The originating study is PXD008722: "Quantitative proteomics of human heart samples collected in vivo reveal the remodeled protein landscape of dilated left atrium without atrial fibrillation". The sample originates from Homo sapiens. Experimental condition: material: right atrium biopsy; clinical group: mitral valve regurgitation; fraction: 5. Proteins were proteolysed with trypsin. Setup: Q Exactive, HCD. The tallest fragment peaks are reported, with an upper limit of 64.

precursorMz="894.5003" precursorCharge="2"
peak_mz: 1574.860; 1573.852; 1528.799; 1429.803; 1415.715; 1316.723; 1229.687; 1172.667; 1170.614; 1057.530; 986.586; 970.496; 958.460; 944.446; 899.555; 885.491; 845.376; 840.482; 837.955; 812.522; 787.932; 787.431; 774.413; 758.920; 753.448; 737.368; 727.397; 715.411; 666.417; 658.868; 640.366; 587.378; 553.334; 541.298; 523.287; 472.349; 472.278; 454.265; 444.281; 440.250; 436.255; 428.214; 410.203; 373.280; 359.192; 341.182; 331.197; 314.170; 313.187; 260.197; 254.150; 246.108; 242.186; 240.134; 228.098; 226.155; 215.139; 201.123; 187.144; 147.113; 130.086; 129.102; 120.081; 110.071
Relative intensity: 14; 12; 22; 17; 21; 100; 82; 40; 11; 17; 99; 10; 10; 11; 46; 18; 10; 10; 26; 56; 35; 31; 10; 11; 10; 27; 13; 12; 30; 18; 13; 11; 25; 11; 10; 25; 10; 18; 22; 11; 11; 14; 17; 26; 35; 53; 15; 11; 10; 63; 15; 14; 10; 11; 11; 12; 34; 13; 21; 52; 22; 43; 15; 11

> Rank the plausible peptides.
LTGSLSGWSSPKDVILK, 0.99

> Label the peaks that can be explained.
- y1, 147.113
- y2, 260.197
- y3, 373.280
- y4, 472.349
- y5, 587.378
- y7, 812.522
- y8, 899.555
- y9, 986.586
- y10, 1172.667
- y11, 1229.687
- y12, 1316.723
- y12++, 658.868
- y13, 1429.803
- y13++, 715.411
- y14++, 758.920
- y15, 1573.852
- y15++, 787.431
- y16++, 837.955
- b2, 215.139
- b4, 359.192
- b5, 472.278
- b14, 1415.715
- b15, 1528.799
- y1-H2O, 129.102
- y1-NH3, 130.086
- y2-H2O, 242.186
- b3-H2O, 254.150
- b4-H2O, 341.182
- b5-H2O, 454.265
- b6-H2O, 541.298
- b10-H2O, 958.460
- a2, 187.144
- a4, 331.197
- a5, 444.281
- p-H2O++, 885.491
- SL internal, 201.123
- PK internal, 226.155
- TGS-H2O internal, 228.098
- TGS internal, 246.108
- SPK internal, 313.187
- SPKD internal, 428.214
- PKDV internal, 440.250
- PKDVI internal, 553.334
- PKDVIL internal, 666.417
- y15++ iso1, 787.932
- y15 iso1, 1574.860

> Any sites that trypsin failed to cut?
Cleavage was missed after K12, for a total of 1.

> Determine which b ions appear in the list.
b2, b4, b5, b14 and b15.

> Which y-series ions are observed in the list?
y1, y2, y3, y4, y5, y7, y8, y9, y10, y11, y12, y13, y14, y15 and y16.

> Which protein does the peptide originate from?
Aconitate hydratase, mitochondrial (ACO2, Q99798), residues 234 to 250.